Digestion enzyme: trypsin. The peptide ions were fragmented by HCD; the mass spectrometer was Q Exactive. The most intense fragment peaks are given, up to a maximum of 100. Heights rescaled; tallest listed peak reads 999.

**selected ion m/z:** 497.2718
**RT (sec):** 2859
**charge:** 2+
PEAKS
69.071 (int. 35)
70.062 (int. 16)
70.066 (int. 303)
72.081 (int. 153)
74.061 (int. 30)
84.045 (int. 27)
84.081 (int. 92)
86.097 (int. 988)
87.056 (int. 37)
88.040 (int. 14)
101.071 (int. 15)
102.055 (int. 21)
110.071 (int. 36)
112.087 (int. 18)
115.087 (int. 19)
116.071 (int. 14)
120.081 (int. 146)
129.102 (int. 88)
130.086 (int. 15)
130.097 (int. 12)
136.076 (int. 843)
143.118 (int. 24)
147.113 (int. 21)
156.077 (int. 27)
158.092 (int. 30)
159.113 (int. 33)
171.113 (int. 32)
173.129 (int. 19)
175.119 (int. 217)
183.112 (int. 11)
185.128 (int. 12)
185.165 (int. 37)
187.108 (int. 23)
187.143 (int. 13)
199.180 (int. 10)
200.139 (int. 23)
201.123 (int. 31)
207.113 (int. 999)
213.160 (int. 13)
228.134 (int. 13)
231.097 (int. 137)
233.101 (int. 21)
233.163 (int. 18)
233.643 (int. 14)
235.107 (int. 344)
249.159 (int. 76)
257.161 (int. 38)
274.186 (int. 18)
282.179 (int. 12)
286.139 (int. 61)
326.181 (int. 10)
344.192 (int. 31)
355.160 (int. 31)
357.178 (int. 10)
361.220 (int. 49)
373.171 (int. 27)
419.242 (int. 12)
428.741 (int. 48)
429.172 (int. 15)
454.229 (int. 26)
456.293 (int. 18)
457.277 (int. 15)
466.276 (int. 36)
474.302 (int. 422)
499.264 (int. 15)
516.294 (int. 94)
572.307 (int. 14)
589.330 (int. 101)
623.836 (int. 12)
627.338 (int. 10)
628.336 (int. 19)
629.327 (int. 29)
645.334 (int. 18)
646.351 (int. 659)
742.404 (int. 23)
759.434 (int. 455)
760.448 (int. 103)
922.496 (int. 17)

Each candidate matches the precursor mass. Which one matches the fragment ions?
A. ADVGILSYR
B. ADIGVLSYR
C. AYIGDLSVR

Answer: C
b and y ion matches: 3 for A, 3 for B and 9 for C.

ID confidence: 99%
Interpreted peaks:
72.08  immonium V
86.10  immonium L/I
88.04  immonium D
112.09  immonium R-NH3
136.08  immonium Y
143.12  int(IG-CO)
158.09  y1-NH3+
159.11  int(SV-CO)
171.11  int(IG)
173.13  int(LS-CO)
175.12  y1+
183.11  int(LS-H2O)
187.11  int(SV)
201.12  int(LS)
207.11  a2+
235.11  b2+
257.16  y2-NH3+
274.19  y2+
286.14  int(IGD)
344.19  y3-NH3+
361.22  y3+
373.17  int(GDLS)
456.29  y4-H2O+
457.28  y4-NH3+
474.30  y4+
572.31  y5-NH3+
589.33  y5+
628.34  y6-H2O+
629.33  y6-NH3+
646.35  y6+
742.40  y7-NH3+
759.43  y7+
922.50  y8+